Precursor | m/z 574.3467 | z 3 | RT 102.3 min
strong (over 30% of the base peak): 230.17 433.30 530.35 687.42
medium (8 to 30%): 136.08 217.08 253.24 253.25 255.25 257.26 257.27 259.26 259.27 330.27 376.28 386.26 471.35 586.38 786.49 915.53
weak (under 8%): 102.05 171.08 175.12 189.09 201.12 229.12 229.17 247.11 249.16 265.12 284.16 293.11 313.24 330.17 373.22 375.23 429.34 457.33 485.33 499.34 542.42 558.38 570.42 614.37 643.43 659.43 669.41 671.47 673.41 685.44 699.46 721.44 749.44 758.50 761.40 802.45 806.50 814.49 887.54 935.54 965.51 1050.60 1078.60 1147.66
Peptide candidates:
* TDIK(+229.16)VEYLPGK(+229.16), probability 99%
Modified residues: a TMT 6/10/11-plex tag on K4 and a TMT 6/10/11-plex tag on K11; Elemental formula: C74[13C]8H135N15[15N]2O22; Precursor mass error: +0.4 ppm; Intensity explained: 67%; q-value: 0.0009; Precursor neutral mass: 1720.018 Da; Residues whose order the peaks leave open: T1-D2
Identified fragments:
y(3): 530.35
tag ion: 230.17
y(2): 433.30
b(4): 687.42
immonium Y: 136.08
int. DIK(+229.16): 586.38
b(6): 915.53
y(1): 376.28
b(2): 217.08
int. IK(+229.16): 471.35
b(5): 786.49
a(4): 659.43
int. EY-CO: 265.12
int. DI-CO: 201.12
y(4): 643.43
int. K(+229.16)V: 457.33
a(2): 189.09
int. DI: 229.12
a(5): 758.50
a(6): 887.54
a(7): 1050.60
b(7): 1078.60
int. K(+229.16)V-CO: 429.34
int. IK(+229.16)VE: 699.46
int. IK(+229.16)V: 570.42
y(5): 806.50
immonium E: 102.05
int. K(+229.16)VEY: 749.44
b(3): 330.17
int. DIK(+229.16)V: 685.44
b(4)-H2O: 669.41
y(6): 935.54
int. EY: 293.11

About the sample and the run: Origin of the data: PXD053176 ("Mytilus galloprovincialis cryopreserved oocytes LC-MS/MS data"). The analysed material came from Mytilus galloprovincialis. The sample: material: oocytes; multiplexed conditions: seawater control, DMSO 1.5 M, ethylene glycol 1.5 M, each cryoprotectant with flash freezing or monitored slow freezing; fraction: 4. Digestion enzyme: trypsin. Mass spectrometer: LTQ Orbitrap Elite.